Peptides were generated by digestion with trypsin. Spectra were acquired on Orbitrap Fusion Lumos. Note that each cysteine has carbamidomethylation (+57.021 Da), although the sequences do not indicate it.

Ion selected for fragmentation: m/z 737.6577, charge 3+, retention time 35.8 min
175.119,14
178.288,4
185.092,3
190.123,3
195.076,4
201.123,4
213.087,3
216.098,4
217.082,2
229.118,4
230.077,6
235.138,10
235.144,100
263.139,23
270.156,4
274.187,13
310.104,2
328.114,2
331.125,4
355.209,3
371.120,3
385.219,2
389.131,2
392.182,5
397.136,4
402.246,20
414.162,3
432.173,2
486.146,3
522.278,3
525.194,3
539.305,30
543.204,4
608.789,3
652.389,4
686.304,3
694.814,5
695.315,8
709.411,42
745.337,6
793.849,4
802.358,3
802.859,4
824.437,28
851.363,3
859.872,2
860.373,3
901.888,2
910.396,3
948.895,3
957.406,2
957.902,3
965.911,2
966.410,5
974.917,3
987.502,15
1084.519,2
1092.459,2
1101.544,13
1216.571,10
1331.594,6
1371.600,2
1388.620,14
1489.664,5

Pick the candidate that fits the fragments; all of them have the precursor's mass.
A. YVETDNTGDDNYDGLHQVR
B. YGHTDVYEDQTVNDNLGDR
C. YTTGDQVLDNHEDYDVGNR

A; YVETDNTGDDNYDGLHQVR.

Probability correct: 99%
Peaks accounted for:
- y1, 175.119
- VE-28 internal, 201.123
- NT internal, 216.098
- TD internal, 217.082
- VE internal, 229.118
- DN internal, 230.077
- a2, 235.144
- b2, 263.139
- y4^2+, 270.156
- y2, 274.187
- TDN internal, 331.125
- y6^2+, 355.209
- y3-17, 385.219
- TGDD internal, 389.131
- b3, 392.182
- y3, 402.246
- TDNT internal, 432.173
- y4-17, 522.278
- y4, 539.305
- y10^2+, 608.789
- y5, 652.389
- y12-17^2+, 686.304
- y12^2+, 694.814
- y12^2+ isotope, 695.315
- y6, 709.411
- y13^2+, 745.337
- y14-17^2+, 793.849
- y14^2+, 802.358
- y14^2+ isotope, 802.859
- y7, 824.437
- y15-17^2+, 851.363
- y15^2+, 859.872
- y15^2+ isotope, 860.373
- y16-17^2+, 901.888
- y16^2+, 910.396
- y17-18^2+, 965.911
- y17-17^2+, 966.410
- y17^2+, 974.917
- y8, 987.502
- y9-17, 1084.519
- y9, 1101.544
- y10, 1216.571
- y11, 1331.594
- y12-17, 1371.600
- y12, 1388.620
- y13, 1489.664